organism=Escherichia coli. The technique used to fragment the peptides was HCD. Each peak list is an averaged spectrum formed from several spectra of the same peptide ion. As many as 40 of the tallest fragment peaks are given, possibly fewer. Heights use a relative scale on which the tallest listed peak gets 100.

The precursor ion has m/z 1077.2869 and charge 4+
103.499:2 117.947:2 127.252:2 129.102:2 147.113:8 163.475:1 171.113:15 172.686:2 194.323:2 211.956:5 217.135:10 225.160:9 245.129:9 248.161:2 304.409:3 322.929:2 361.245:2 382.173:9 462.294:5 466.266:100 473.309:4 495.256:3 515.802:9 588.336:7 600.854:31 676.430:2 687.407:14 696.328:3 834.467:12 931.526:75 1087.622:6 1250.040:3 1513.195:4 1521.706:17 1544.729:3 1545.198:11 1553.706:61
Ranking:
1) LEKLDIAT[Phospho]GET[Phospho]VEFAEVLM[Oxidation]IANGEEVKIGVPFVDGGVIK (60%)
2) none of these (40%)
What each peak is:
- y1-H2O, 129.102
- y1, 147.113
- int. IG, 171.113
- int. PF-CO, 217.135
- int. PF, 245.129
- y9^2, 466.266
- y5, 473.309
- y10^2, 515.802
- y6, 588.336
- y12^2, 600.854
- y7, 687.407
- y8, 834.467
- y9, 931.526
- y11, 1087.622
- b27-H2O^2, 1544.729
- b27-NH3^2, 1545.198